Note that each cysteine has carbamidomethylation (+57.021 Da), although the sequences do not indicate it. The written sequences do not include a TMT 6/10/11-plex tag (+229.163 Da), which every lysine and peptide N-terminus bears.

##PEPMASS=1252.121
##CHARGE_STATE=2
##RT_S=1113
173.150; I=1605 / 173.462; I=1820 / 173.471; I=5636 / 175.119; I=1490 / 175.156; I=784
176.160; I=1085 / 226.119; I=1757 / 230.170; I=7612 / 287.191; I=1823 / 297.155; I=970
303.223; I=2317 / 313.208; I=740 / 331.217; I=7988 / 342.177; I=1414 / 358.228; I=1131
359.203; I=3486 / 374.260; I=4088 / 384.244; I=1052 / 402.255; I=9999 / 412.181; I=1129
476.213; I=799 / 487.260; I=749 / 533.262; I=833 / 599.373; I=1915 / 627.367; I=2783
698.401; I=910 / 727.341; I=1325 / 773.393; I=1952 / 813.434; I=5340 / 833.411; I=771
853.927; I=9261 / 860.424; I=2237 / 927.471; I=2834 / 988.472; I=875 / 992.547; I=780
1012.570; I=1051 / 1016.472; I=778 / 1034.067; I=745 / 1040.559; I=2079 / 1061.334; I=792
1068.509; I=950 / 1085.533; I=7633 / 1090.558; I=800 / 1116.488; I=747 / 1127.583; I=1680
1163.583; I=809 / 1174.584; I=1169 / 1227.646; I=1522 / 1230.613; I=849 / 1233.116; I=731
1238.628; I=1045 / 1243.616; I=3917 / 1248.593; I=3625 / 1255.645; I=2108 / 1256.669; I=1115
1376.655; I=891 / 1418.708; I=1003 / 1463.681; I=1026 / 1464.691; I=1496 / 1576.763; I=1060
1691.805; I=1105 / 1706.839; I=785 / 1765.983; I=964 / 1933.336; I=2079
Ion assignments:
402.255  b2
331.217  b1
1085.533  y10
230.170  tag ion
813.434  b6
374.260  a2
1243.616  precursor-17(2+)
1248.593  y11
359.203  y3
927.471  b7
627.367  b4
303.223  a1
860.424  y8
1255.645  b10
1040.559  b8
773.393  y7
599.373  a4
226.119  internal-PQ
1127.583  b9
1227.646  a10
1464.691  y13 iso1
175.119  y1
342.177  y3-17
412.181  internal-PQAD
1576.763  y14
384.244  b2-18
1238.628  b10-17
1463.681  y13
1418.708  b11
297.155  internal-APQ
1068.509  y10-17
698.401  b5
1376.655  y12
988.472  y9
476.213  internal-SQYP
487.260  y4
Putative peptide: TAPQADNLSQYPQSGTQQPSR 99%
Molecular formula: C102[13C]4H168N31[15N]O38
Monoisotopic mass: 2502.2302 Da
Share of listed intensity explained: 69%
Protein match: RNA polymerase II degradation factor 1 (CTHT_0035110, G0S6P4)
Position in protein: 653-673
Protein's organism: Chaetomium thermophilum
Cleavage: one end was not made by the enzyme
Order taken from the database: P3-Q4, G15-Q17, P19-S20

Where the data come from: The sample analysed here came from Thermochaetoides thermophila. Experimental condition: strain: CGMCC 3.17990; material: mycelium; medium: CCM medium; time: 3 days growth; temperature: 30, 50 and 55 °C mixed in one TMT set; fraction: 2. Proteins were proteolysed with trypsin. Acquisition: HCD on Q Exactive Plus.